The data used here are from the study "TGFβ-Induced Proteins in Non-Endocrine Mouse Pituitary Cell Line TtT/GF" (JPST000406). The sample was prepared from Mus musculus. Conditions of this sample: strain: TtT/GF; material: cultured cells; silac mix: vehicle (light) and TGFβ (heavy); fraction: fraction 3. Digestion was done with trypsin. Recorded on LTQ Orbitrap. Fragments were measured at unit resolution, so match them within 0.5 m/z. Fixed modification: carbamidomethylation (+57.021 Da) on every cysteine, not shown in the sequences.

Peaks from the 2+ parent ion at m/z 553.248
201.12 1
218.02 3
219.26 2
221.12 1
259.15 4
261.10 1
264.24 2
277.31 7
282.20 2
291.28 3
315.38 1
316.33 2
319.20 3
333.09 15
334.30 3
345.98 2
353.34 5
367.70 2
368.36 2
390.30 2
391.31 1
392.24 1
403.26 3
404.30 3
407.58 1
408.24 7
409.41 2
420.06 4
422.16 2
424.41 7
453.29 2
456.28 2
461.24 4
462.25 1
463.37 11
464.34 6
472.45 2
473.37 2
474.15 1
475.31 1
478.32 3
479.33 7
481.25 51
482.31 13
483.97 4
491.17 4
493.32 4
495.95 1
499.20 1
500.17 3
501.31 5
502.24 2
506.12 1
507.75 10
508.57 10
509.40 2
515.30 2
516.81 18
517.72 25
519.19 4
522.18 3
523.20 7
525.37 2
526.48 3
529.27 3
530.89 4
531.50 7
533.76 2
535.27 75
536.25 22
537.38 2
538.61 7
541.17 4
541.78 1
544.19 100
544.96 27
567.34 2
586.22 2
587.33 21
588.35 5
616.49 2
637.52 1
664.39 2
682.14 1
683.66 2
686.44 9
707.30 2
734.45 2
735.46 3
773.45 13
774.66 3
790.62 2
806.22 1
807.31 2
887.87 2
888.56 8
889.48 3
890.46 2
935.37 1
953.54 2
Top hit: CGDSVYAAEK[+6.0201] (prob. 99%)
Share of listed intensity explained: 30%
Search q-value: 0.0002
Precursor neutral mass: 1104.481 Da
Order not shown by the fragments: C1-G2, A8-K10
Peak assignments:
218.02  b2
333.09  b3
353.34  y3
424.41  y4
501.31  b5-18
502.24  b5-18 13C
519.19  b5
544.19  precursor-18^2
587.33  y5
588.35  y5 13C
686.44  y6
773.45  y7
888.56  y8
889.48  y8 13C